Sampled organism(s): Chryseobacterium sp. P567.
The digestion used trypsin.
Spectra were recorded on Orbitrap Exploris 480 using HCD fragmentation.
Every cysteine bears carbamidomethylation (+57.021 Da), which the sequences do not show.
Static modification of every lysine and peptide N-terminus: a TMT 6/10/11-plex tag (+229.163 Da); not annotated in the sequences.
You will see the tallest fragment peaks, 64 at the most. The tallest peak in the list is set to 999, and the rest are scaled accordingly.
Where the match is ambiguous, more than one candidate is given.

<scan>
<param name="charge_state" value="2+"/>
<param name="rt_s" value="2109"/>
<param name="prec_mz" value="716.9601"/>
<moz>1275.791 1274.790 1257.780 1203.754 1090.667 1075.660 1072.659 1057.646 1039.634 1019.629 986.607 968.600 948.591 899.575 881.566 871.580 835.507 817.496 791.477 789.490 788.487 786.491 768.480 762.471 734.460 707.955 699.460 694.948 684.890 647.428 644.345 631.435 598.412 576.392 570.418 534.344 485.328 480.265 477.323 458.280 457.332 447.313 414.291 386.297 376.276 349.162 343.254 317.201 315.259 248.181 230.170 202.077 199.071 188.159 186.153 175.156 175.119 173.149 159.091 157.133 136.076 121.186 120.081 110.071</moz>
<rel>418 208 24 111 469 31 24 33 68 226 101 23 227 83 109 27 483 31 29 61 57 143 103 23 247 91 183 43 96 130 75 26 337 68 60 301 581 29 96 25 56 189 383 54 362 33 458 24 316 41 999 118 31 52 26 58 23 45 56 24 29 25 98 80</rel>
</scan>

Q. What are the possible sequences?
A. IAAITSLSAK
Match confidence: secure

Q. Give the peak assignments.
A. 376.276 (y1) | 447.313 (y2) | 534.344 (y3) | 647.428 (y4) | 734.460 (y5) | 835.507 (y6) | 948.591 (y7) | 1019.629 (y8) | 1090.667 (y9) | 343.254 (b1) | 414.291 (b2) | 485.328 (b3) | 598.412 (b4) | 699.460 (b5) | 786.491 (b6) | 899.575 (b7) | 986.607 (b8) | 1057.646 (b9) | 817.496 (y6-H2O) | 1072.659 (y9-H2O) | 768.480 (b6-H2O) | 881.566 (b7-H2O) | 968.600 (b8-H2O) | 1039.634 (b9-H2O) | 315.259 (a1) | 386.297 (a2) | 457.332 (a3) | 570.418 (a4) | 871.580 (a7) | 707.955 (prec-H2O^2) | 230.170 (tag ion)

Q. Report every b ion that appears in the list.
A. b1, b2, b3, b4, b5, b6, b7, b8 and b9.